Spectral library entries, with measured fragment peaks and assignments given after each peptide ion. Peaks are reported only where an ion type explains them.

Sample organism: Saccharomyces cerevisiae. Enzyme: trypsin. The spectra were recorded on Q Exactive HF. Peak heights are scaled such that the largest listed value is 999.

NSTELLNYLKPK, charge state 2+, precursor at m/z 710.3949
102.055   203 [immonium E]
129.102   999 [y1-H2O]
136.076   348 [immonium Y]
147.113   345 [y1]
174.087   297 [a2]
184.072   62 [b2-H2O]
185.056   72 [b2-NH3]
202.082   363 [b2]
226.155   241 [y2-H2O]
244.165   763 [y2]
285.119   361 [b3-H2O]
326.171   56 [internal-TEL-H2O]
344.180   120 [internal-TEL]
372.260   321 [y3]
391.197   711 [internal-LNY]
414.161   51 [b4-H2O]
485.345   53 [y4]
504.282   138 [internal-LLNY]
762.447   77 [y6]
875.533   190 [y7]
988.620   49 [y8]
Chance of being right: 99%

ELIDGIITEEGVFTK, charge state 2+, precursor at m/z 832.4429
120.081   251 [immonium F]
129.102   154 [y1-H2O]
147.113   158 [y1]
215.139   999 [a2]
225.123   127 [b2-H2O]
243.134   485 [b2]
248.160   206 [y2]
286.139   537 [internal-IDG]
395.229   377 [y3]
399.223   110 [internal-LIDG]
415.182   200 [internal-EEGV]
528.268   93 [b5]
551.319   253 [y5]
680.360   157 [y6]
809.400   116 [y7]
910.453   275 [y8]
1023.533   276 [y9]
1193.641   97 [y11]
Chance of being right: 99%

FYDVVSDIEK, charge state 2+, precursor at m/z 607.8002
84.081   72 [immonium K-NH3]
86.097   349 [immonium L/I]
102.055   41 [immonium E]
120.081   999 [immonium F]
129.102   146 [y1-H2O]
136.076   762 [immonium Y]
147.113   95 [y1]
169.097   24 [internal-VS-H2O]
187.108   83 [internal-VS]
201.123   89 [internal-DI-CO]
215.103   104 [internal-DV]
229.118   29 [internal-DI]
243.134   34 [internal-IE]
251.102   14 [internal-YD-CO]
258.144   116 [y2-H2O]
276.155   85 [y2]
279.097   67 [internal-YD]
283.144   385 [a2]
302.134   96 [internal-VSD]
311.139   51 [b2]
314.170   89 [internal-DVV]
389.235   68 [y3]
401.203   31 [internal-DVVS]
415.218   26 [internal-VSDI]
426.165   92 [b3]
504.267   42 [y4]
591.298   126 [y5]
690.367   88 [y6]
789.432   34 [y7]
904.461   85 [y8]
Chance of being right: 99%

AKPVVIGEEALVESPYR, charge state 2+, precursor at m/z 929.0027
136.076   161 [immonium Y]
175.119   402 [y1]
200.139   191 [b2]
296.197   832 [internal-PVV]
522.265   486 [y4]
651.309   127 [y5]
934.495   191 [y8]
1063.543   137 [y9]
1249.602   999 [y11]
1362.689   802 [y12]
1461.755   461 [y13]
1657.886   128 [y15]
Chance of being right: 90%